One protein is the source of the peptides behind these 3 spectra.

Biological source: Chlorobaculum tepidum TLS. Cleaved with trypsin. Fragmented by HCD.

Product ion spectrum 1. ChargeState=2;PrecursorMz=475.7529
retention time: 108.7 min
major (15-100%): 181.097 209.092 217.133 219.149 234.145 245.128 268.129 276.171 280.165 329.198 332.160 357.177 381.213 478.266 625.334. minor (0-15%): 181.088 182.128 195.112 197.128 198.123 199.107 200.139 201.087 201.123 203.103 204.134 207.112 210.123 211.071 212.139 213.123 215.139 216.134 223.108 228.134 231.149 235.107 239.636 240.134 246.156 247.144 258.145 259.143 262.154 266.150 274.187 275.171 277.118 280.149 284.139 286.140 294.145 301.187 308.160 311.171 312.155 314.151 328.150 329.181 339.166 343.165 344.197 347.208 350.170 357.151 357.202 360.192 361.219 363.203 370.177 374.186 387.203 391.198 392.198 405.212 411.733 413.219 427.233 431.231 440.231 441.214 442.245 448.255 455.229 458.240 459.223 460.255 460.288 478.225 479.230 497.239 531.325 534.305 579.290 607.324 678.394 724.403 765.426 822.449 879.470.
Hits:
  EPVFPFSK: 0.99
Explained peaks: a2 = 199.107; b2-H2O = 209.092; y2-H2O = 216.134; y2 = 234.145; y4^2+ = 239.636; b3-H2O = 308.160; internal PFS-H2O = 314.151; internal PFS = 332.160; internal PVF = 344.197; y3-H2O = 363.203; y3 = 381.213; internal FPF = 392.198; b4-H2O = 455.229; y4-H2O = 460.255; y4 = 478.266; internal FPFS = 479.230; y5-H2O = 607.324; y5 = 625.334; y6 = 724.403

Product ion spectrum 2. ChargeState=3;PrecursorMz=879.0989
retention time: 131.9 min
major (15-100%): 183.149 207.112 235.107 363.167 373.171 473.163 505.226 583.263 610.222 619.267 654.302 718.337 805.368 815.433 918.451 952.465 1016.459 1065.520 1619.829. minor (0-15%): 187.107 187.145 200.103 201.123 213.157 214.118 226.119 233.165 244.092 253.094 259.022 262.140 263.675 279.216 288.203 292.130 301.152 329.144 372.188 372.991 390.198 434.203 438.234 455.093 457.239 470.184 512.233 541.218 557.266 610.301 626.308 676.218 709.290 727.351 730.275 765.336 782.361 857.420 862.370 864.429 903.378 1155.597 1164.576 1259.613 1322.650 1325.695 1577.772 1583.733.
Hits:
  AYQAANM[Oxidation]HLPLSGTVFISVNDQDK: 0.99
Explained peaks: internal SV = 187.107; internal QA = 200.103; internal LS = 201.123; a2 = 207.112; internal VN = 214.118; b2 = 235.107; internal DQ = 244.092; y2 = 262.140; internal YQ = 292.130; internal SVN = 301.152; internal VND = 329.144; b3 = 363.167; y3-H2O = 372.188; y3-NH3 = 373.171; y3 = 390.198; b4 = 434.203; internal ANM[Oxidation]H = 470.184; internal NDQD = 473.163; y4 = 505.226; b10^2+ = 557.266; y5 = 619.267; y6 = 718.337; b14-H2O^2+ = 727.351; y7 = 805.368; b8 = 903.378; y8 = 918.451; b9-CH4SO = 952.465; b9 = 1016.459; y9 = 1065.520; y12 = 1322.650; y15 = 1619.829

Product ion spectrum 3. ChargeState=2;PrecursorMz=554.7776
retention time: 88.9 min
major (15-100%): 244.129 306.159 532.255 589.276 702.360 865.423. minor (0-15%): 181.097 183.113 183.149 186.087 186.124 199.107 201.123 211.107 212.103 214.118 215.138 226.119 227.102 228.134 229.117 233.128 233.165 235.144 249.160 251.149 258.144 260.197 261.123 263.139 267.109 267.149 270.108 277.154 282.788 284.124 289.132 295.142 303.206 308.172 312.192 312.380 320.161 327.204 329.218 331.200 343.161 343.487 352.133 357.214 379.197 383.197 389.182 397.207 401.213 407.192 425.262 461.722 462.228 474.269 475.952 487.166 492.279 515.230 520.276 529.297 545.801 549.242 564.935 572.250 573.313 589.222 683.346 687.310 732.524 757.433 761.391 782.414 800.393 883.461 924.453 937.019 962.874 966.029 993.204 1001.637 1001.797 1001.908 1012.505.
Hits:
  SGVYLGPEMR: 0.99
Explained peaks: internal PE-CO = 199.107; b3-H2O = 226.119; internal PE = 227.102; internal VY-CO = 235.144; b3 = 244.129; internal YL-CO = 249.160; internal VY = 263.139; internal YL = 277.154; internal GPE = 284.124; y2-NH3 = 289.132; y5^2+ = 295.142; y2 = 306.159; internal GVY = 320.161; a4 = 379.197; b4-H2O = 389.182; internal LGPE = 397.207; b4 = 407.192; a5 = 492.279; y4-NH3 = 515.230; b5 = 520.276; y4 = 532.255; y5-NH3 = 572.250; y5 = 589.276; y6 = 702.360; y7 = 865.423

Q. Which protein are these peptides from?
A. Carbamoyl-phosphate synthase, large subunit (carB2, Q8KC34).

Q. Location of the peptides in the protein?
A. EPVFPFSK (432-439), SGVYLGPEMR (443-452), AYQAANMHLPLSGTVFISVNDQDK (471-494).

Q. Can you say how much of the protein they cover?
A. 42 of its 618 residues (7%).